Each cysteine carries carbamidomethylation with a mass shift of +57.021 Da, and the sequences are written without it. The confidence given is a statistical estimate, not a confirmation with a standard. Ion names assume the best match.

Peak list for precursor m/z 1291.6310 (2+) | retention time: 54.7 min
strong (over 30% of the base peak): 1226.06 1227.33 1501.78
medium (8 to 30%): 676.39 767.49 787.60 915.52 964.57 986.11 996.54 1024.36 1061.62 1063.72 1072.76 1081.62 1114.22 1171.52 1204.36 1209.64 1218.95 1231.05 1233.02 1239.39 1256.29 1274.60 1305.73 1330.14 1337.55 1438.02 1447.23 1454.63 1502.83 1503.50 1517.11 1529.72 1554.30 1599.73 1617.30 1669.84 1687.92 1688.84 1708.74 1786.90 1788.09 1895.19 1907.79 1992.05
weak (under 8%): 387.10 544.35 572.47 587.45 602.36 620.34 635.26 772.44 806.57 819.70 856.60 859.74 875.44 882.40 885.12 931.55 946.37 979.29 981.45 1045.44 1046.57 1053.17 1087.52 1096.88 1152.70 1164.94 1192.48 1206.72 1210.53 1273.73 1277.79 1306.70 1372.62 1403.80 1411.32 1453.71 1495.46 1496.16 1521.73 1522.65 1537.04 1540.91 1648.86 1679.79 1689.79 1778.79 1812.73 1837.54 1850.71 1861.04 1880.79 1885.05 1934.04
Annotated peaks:
y6	676.39
y8 +AQ	875.44
y10 +GE	1061.62
y11 +M	1192.48
y12 +L	1305.73
y14 +PV	1501.78
y15 +W	1687.92
y16 +V	1786.90
y21 2+	1227.33
b3 +EKE	387.10
b8	1081.62
b10 +PV	1277.79
b12 +LM	1521.73
b15 +GEA	1778.79
y15-H2O	1669.84
y17-NH3	1885.05
b8-H2O	1063.72
b11-H2O	1372.62
a14	1679.79
y12 M+1	1306.70
y14 M+1	1502.83
y15 M+1	1688.84
y16 M+1	1788.09
Ranked matches:
1) EKEFFDVWPVLMGEAQPYSGPR	firm
Modifications: none
Elemental formula: C120H172N28O34S
Measured neutral mass: 2581.247 Da

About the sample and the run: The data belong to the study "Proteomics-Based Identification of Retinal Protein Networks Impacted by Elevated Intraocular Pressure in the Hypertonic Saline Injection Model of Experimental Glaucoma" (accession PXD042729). The material is from Rattus norvegicus. Recorded for this sample: strain: Brown Norway; material: retina. The enzyme used for digestion was trypsin. The instrument used was LTQ Orbitrap Velos. Fragment masses are of low resolution, good to about 0.5 m/z.